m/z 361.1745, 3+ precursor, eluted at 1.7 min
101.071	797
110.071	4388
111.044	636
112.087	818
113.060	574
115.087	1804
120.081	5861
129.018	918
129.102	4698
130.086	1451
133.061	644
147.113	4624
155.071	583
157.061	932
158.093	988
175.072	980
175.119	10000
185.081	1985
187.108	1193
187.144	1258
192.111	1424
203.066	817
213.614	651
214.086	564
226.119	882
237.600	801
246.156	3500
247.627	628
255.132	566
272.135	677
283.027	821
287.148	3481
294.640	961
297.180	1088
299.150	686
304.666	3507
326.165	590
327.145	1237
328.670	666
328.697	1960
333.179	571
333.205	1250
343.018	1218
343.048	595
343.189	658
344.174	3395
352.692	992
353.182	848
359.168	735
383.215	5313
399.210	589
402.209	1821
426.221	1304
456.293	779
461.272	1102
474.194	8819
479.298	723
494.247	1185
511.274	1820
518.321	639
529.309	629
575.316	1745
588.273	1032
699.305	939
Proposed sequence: SDRDPQHAR - firm
Mods: none
Elemental formula: C42H68N18O16
Monoisotopic mass: 1080.5061 Da
Cleavages seen: 7 of 8
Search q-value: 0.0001
Neutral mass: 1080.502 Da
Order not fixed by the main ion series: S1-D2
What each peak is:
m/z 101.071: immonium Q
m/z 110.071: immonium H
m/z 112.087: immonium R-NH3
m/z 158.093: y1-NH3
m/z 175.072: a2
m/z 175.119: y1
m/z 192.111: y3++
m/z 203.066: b2
m/z 226.119: int PQ
m/z 237.600: b4++
m/z 246.156: y2
m/z 247.627: y4-NH3++
m/z 272.135: int DR
m/z 304.666: y5++
m/z 359.168: b3
m/z 383.215: y3
m/z 474.194: b4
m/z 494.247: y4-NH3
m/z 511.274: y4
m/z 699.305: b6

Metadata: Proteolytic enzyme: trypsin. Precursors were fragmented using HCD; instrument: Orbitrap Exploris 480.